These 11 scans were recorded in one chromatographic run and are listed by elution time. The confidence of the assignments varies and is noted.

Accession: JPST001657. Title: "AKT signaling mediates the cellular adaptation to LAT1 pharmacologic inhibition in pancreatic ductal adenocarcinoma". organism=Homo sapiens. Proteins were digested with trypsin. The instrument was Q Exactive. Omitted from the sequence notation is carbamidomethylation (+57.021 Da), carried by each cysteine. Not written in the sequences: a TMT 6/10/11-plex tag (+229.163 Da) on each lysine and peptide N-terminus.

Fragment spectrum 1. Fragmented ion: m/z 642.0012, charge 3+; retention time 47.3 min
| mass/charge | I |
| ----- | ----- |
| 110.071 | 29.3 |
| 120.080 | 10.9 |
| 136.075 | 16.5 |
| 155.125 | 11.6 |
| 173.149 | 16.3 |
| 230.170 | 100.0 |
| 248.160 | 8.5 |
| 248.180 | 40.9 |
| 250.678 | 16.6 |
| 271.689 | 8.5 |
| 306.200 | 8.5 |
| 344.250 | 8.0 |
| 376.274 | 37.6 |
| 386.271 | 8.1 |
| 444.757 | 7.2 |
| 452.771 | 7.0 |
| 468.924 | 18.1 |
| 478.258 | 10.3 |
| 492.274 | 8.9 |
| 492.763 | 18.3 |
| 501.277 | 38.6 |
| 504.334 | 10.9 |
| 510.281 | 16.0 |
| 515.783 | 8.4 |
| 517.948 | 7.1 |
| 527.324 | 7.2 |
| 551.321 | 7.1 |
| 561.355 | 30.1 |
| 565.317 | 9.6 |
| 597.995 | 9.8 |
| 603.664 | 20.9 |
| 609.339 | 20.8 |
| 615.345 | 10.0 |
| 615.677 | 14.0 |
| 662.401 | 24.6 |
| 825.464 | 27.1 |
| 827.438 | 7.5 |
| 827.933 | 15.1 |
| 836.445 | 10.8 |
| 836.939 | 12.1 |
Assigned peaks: y1 376.274 | y2 504.334 | y3 561.355 | y4 662.401 | y5 825.464 | b1 386.271 | b2 2+ 271.689 | b3-H3PO4 2+ 306.200 | b6-H3PO4 2+ 501.277 | prec-H3PO4 3+ 609.339 | imm(F) 120.080 | imm(Y) 136.075 | tag ion 230.170
Assignment: RRS[+79.9663]FQDYTGQK 90%

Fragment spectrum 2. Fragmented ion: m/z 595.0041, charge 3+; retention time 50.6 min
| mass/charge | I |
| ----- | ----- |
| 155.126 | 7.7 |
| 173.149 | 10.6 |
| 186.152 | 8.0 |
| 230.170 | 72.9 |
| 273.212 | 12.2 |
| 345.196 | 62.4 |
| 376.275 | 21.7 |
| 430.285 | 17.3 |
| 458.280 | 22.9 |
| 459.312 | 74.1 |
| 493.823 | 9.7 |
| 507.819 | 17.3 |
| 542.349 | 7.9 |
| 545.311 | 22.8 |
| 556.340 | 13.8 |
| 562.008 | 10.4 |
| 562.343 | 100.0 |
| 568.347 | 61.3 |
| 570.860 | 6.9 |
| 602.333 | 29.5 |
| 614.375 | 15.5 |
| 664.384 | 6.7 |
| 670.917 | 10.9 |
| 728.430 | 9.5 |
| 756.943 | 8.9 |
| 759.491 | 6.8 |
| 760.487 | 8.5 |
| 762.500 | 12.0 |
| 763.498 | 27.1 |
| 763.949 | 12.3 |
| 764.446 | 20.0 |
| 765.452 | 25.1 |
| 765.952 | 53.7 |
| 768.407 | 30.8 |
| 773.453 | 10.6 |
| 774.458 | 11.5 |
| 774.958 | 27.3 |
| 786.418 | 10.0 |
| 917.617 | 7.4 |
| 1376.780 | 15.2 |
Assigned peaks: y1 376.275 | y4 917.617 | y4 2+ 459.312 | b1 345.196 | b2 458.280 | b3 545.311 | b4 602.333 | y5-H3PO4 2+ 493.823 | y6-H3PO4 2+ 542.349 | y7-H3PO4 2+ 570.860 | y8-H3PO4 2+ 614.375 | y9-H3PO4 2+ 670.917 | b6-H3PO4 768.407 | a2 430.285 | prec-H3PO4 3+ 562.343 | tag ion 230.170
Assignment: DISGPS[+79.9663]PSKK 99%

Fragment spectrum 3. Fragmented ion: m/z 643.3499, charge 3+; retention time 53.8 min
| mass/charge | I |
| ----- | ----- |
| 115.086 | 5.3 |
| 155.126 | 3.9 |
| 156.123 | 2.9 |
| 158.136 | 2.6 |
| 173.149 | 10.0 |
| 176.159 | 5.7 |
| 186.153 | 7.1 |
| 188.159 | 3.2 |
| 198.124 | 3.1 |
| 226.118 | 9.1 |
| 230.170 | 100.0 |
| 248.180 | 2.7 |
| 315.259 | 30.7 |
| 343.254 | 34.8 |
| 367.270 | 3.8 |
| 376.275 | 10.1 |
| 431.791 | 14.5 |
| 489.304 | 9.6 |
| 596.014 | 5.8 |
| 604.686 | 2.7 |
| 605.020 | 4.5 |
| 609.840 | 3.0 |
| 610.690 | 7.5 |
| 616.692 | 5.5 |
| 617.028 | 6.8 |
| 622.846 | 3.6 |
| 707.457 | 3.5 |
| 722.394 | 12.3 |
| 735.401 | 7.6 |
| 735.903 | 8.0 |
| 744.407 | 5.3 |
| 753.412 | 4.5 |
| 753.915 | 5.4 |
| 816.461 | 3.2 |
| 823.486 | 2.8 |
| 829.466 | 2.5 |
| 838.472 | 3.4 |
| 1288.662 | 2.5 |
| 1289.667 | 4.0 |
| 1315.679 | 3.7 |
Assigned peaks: y1 376.275 | y2 2+ 367.270 | y3 2+ 431.791 | y4 2+ 489.304 | b1 343.254 | y9-H3PO4 2+ 744.407 | a1 315.259 | prec-H3PO4 3+ 610.690 | tag ion 230.170
Assignment: LPQTS[+79.9663]DDEKK 60% or LPQT[+79.9663]SDDEKK 40%
The fragments leave the site open.

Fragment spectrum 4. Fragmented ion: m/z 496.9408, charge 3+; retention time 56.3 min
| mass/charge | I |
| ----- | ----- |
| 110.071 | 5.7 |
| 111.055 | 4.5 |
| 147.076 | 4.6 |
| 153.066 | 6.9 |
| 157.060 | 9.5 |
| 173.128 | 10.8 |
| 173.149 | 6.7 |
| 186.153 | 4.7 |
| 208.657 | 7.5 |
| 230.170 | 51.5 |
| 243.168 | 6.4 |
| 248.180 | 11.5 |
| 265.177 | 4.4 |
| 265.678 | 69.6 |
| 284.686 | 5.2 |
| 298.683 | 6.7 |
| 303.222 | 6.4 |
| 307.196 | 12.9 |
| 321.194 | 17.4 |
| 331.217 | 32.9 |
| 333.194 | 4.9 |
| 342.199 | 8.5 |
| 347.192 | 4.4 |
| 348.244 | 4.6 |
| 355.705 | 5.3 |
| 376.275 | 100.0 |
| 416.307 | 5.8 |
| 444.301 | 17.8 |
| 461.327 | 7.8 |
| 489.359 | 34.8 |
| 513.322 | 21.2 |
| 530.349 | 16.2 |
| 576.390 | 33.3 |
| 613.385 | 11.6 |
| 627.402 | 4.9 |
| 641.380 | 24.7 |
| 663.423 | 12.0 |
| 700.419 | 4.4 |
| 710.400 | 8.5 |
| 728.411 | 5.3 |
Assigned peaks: y1 376.275 | y2 489.359 | y3 576.390 | y4 663.423 | b1 331.217 | b2 444.301 | b3-H3PO4 513.322 | b4-H3PO4 641.380 | b5-H3PO4 728.411 | a1 303.222 | a2 416.307 | tag ion 230.170
Assignment: TIS[+79.9663]QSSSLK 95%

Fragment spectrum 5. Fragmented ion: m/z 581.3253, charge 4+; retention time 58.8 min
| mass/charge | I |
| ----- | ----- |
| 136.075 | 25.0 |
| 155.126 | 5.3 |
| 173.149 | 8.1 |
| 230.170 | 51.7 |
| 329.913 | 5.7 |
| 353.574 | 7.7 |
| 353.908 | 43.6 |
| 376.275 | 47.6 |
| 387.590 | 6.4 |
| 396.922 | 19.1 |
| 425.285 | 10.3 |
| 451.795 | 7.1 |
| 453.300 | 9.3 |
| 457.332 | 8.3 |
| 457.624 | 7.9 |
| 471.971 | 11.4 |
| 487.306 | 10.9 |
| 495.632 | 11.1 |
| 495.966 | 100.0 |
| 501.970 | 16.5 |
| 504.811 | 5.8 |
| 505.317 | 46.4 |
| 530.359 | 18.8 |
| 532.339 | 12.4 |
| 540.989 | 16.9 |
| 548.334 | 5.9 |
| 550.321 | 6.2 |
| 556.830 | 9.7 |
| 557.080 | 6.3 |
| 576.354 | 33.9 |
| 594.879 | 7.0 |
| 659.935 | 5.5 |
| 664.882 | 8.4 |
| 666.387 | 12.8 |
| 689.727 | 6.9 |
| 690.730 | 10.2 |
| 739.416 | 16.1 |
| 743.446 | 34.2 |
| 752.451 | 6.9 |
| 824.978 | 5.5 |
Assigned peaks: y1 376.275 | y2 505.317 | y3 576.354 | y4 739.416 | b3 2+ 530.359 | b3 3+ 353.908 | b4 2+ 594.879 | b4 3+ 396.922 | y2-H2O 487.306 | b7-H3PO4 2+ 743.446 | b8-H3PO4 2+ 824.978 | prec-H3PO4 4+ 556.830 | imm(Y) 136.075 | tag ion 230.170 | prec-H3PO4 4+ iso1 557.080
Assignment: KKDELS[+79.9663]DYAEK 99%

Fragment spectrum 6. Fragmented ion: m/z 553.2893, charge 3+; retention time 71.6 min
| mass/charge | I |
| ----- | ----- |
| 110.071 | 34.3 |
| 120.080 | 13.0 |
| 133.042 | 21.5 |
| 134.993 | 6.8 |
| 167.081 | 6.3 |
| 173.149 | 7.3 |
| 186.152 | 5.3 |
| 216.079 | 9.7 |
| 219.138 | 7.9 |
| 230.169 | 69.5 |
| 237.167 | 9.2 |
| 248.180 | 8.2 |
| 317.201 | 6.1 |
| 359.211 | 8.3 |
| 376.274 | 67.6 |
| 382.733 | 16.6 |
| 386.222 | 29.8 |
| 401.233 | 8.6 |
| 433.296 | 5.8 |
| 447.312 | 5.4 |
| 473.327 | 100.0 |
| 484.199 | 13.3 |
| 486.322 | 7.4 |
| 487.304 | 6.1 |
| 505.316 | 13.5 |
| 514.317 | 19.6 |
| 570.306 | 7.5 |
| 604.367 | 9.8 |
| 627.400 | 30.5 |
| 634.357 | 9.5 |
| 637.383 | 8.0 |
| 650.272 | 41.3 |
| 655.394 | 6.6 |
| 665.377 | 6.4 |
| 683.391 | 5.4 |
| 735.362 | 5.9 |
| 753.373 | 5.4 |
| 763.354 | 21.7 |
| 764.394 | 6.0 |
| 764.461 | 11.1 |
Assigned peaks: y1 376.274 | y2 473.327 | y2 2+ 237.167 | y3 604.367 | y4 764.394 | b1 317.201 | b2 484.199 | b2-H3PO4 386.222 | b4-H3PO4 570.306 | b4-H2O 650.272 | b5-H3PO4 683.391 | b5-H2O 763.354 | imm(C(cam)) 133.042 | tag ion 230.169
Assignment: SS[+79.9663]PSIICMPK 98%

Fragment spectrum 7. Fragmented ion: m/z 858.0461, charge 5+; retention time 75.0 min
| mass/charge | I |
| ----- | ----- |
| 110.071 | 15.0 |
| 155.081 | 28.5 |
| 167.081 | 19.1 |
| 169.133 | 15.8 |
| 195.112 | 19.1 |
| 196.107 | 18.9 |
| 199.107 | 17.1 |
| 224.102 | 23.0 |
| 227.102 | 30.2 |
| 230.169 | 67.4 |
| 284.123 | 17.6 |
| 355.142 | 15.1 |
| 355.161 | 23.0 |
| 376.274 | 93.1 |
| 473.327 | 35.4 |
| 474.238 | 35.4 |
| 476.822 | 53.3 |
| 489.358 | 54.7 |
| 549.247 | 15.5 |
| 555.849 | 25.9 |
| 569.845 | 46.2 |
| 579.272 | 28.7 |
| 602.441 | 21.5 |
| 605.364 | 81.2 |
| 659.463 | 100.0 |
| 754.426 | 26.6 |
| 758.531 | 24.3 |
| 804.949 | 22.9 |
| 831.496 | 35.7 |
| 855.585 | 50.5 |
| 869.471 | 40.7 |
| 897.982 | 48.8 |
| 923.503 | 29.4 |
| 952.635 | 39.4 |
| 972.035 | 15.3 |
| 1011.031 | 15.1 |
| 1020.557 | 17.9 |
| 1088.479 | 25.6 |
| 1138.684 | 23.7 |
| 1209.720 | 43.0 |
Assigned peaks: y1 376.274 | y2 489.358 | y3 602.441 | y4 659.463 | y5 758.531 | y6 855.585 | y7 952.635 | y7 2+ 476.822 | b2 474.238 | b3 831.496 | b6 1138.684 | b6 2+ 569.845 | b7 1209.720 | b7 2+ 605.364 | b11 2+ 754.426 | b12 2+ 804.949 | b13 2+ 869.471 | b14 2+ 897.982 | b16 2+ 1011.031 | y16-H3PO4 2+ 923.503 | y17-H3PO4 2+ 972.035 | y18-H3PO4 2+ 1020.557 | int GP 155.081 | int PP 195.112 | int PE-CO 199.107 | int PE 227.102 | int EGP 284.123 | int PPC 355.142 | int PEQ 355.161 | int PPPPC 549.247 | tag ion 230.169
Assignment: EDKPPLAPSGGTEGPEQPPPPCPSQTGS[+79.9663]PPVGLIK 60% or EDKPPLAPSGGTEGPEQPPPPCPSQT[+79.9663]GSPPVGLIK 20% or EDKPPLAPSGGTEGPEQPPPPCPS[+79.9663]QTGSPPVGLIK 15%
The fragments leave the site open.

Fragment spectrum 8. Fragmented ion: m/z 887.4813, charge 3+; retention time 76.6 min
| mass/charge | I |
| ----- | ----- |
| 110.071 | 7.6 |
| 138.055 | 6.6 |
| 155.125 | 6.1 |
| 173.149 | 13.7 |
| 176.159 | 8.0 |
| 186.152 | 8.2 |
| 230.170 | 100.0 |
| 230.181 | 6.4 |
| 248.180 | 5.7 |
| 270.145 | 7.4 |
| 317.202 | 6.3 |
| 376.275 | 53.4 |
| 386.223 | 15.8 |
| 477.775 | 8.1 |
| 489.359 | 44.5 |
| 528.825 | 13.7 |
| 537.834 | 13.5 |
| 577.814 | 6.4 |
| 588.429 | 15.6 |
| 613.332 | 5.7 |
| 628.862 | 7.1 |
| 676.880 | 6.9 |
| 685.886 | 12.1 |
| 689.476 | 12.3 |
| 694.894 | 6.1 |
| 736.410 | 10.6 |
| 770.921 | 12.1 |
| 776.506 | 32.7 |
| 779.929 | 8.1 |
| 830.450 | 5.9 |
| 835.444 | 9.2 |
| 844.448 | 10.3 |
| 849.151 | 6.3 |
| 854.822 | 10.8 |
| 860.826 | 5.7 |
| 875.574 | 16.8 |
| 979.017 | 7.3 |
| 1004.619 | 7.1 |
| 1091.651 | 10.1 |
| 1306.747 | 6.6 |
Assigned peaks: y1 376.275 | y2 489.359 | y3 588.429 | y4 689.476 | y5 776.506 | y6 875.574 | y7 1004.619 | y8 1091.651 | y10 1306.747 | b1 317.202 | b4 2+ 477.775 | b6 2+ 577.814 | b7 2+ 613.332 | b2-H3PO4 386.223 | b6-H3PO4 2+ 528.825 | b8-H3PO4 2+ 628.862 | b9-H3PO4 2+ 685.886 | b10-H3PO4 2+ 736.410 | b11-H3PO4 2+ 779.929 | b12-H3PO4 2+ 844.448 | prec-H3PO4 3+ 854.822 | tag ion 230.170
Assignment: SS[+79.9663]LKAEAENTSEVSTVLK 90% or S[+79.9663]SLKAEAENTSEVSTVLK 10%
The fragments leave the site open.

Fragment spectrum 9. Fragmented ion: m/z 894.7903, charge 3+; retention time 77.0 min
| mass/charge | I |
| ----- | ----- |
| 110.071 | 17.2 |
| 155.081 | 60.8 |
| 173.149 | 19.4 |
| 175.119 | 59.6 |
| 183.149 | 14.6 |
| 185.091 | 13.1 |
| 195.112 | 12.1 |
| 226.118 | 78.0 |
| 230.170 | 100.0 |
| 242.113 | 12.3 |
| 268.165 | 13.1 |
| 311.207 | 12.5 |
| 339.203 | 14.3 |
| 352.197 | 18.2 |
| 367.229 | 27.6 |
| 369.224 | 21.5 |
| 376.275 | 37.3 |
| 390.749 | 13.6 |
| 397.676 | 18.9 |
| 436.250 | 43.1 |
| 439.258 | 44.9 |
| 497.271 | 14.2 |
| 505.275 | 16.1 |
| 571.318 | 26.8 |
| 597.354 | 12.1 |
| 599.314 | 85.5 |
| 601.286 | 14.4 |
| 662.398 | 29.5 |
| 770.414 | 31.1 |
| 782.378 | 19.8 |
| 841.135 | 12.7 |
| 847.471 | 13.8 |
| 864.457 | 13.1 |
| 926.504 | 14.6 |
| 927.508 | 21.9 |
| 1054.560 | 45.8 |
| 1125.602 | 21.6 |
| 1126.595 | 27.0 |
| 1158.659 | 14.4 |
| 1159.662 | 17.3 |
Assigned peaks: y1 175.119 | y5 571.318 | y8 770.414 | y10 926.504 | y12 1054.560 | y13 1125.602 | b1 367.229 | b4 2+ 397.676 | y4-NH3 497.271 | b2-H3PO4 436.250 | b3-H3PO4 599.314 | b6-H3PO4 864.457 | b9-H2O 2+ 601.286 | int PGA 226.118 | int GSP 242.113 | int GPL 268.165 | int PALG 339.203 | imm(H) 110.071 | tag ion 230.170
Assignment: HS[+79.9663]YPPALGSPGALAGAGVGAAGPLER 85%

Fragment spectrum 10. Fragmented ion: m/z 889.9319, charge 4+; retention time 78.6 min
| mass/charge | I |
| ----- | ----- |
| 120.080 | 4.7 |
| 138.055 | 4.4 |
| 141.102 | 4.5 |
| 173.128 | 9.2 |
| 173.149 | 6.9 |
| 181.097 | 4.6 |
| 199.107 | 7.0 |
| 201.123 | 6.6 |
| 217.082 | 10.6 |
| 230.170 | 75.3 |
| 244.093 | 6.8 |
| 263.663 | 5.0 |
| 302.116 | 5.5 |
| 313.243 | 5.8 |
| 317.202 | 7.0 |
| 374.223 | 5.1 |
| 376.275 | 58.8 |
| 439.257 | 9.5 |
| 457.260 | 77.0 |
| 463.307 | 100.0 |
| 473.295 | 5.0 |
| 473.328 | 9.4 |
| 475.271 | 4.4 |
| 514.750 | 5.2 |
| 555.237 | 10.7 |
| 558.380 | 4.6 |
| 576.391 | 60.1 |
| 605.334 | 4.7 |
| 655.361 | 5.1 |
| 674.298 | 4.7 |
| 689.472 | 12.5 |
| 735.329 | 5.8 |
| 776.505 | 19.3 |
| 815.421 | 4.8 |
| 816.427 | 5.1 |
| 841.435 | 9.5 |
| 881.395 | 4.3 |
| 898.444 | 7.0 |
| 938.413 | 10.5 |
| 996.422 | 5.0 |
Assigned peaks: y1 376.275 | y2 463.307 | y3 576.391 | y4 689.472 | y5 776.505 | y10 2+ 655.361 | b1 317.202 | b2 374.223 | b3 555.237 | b6 881.395 | b7 996.422 | b12 2+ 938.413 | y3-H2O 558.380 | b3-H3PO4 457.260 | b5-H2O 735.329 | b7-H3PO4 898.444 | int SL-CO 173.128 | int PT-H2O 181.097 | int PT 199.107 | int SL 201.123 | int DT 217.082 | int QD 244.093 | int DK 473.295 | tag ion 230.170
Assignment: SGT[+79.9663]PTQDEM[+15.9949]MDKPTSSSVDTMSLLSK 30% or SGT[+79.9663]PTQDEMMDKPTSSSVDTM[+15.9949]SLLSK 30% or SGT[+79.9663]PTQDEMM[+15.9949]DKPTSSSVDTMSLLSK 25%
The fragments leave the site open.

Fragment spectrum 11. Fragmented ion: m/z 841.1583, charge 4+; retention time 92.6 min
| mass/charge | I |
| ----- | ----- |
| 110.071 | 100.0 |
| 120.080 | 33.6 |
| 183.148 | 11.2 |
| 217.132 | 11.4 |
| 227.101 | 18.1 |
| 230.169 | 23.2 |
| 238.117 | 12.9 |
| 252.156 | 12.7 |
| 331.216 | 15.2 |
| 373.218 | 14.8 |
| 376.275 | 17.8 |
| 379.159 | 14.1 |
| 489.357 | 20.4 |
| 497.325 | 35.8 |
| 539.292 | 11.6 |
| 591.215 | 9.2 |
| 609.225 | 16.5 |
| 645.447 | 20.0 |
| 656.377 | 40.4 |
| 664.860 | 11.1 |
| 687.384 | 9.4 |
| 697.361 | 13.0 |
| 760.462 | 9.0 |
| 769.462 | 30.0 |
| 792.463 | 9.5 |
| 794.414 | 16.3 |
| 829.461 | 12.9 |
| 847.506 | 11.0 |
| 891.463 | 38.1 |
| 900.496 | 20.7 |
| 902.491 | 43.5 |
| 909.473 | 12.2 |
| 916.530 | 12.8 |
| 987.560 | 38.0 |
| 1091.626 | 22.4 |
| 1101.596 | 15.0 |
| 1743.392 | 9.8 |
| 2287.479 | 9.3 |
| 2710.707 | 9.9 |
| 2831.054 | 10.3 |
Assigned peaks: y3 373.218 | b1 331.216 | b4 656.377 | b5 769.462 | b6 916.530 | b7 987.560 | b10 2+ 664.860 | y5-H3PO4 539.292 | y7-H3PO4 697.361 | y8-H3PO4 794.414 | y9-H3PO4 891.463 | y11-H3PO4 1101.596 | int PE 227.101 | int PGDHSD 609.225 | imm(H) 110.071 | imm(F) 120.080 | tag ion 230.169
Assignment: TPLDLFAHFGPEPGDHSDPLPPSAPS[+79.9663]PTR 85%